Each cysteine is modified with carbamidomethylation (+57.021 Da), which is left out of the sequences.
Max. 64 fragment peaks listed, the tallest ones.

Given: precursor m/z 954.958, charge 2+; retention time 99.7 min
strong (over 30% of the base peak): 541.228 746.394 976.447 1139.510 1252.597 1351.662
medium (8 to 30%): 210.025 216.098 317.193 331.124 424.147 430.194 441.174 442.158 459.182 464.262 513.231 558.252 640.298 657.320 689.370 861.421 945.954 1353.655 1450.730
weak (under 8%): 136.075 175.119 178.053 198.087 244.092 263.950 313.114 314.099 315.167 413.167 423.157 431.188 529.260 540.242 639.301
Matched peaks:
mz,ion
175.119,y1 +R
317.193,y3 +AA
464.262,y4 +F
689.370,y7 +PGA
746.394,y8 +G
861.421,y9 +D
976.447,y10 +D
1139.510,y11 +Y
1252.597,y12 +L
1351.662,y13 +V
1450.730,y14 +V
244.092,b2 +QD
331.124,b3 +S
459.182,b4 +Q
558.252,b5 +V
657.320,b6 +V
313.114,b3-H2O
314.099,b3-NH3
441.174,b4-H2O
442.158,b4-NH3
540.242,b5-H2O
541.228,b5-NH3
640.298,b6-NH3
216.098,a2
431.188,a4
945.954,precursor-H2O++
315.167,SQV internal
430.194,DSQV internal
136.075,Imm-Y
Sequence: QDSQVVLYDDGPGAFAAR - 0.99
Mods: none | Intensity explained: 89% | Bond coverage: 13 of 17 | Species: Pseudomonas aeruginosa | Precursor neutral mass: 1907.901 Da | Stretches of unproven order: Q1-D2, P12-A14

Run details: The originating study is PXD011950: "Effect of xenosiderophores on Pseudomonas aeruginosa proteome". The material is from Pseudomonas aeruginosa PAO1. Experimental condition: strain: PAO1; material: cell lysate; medium: iron-starvation medium. The proteins had been digested by trypsin. Data acquired on Q Exactive.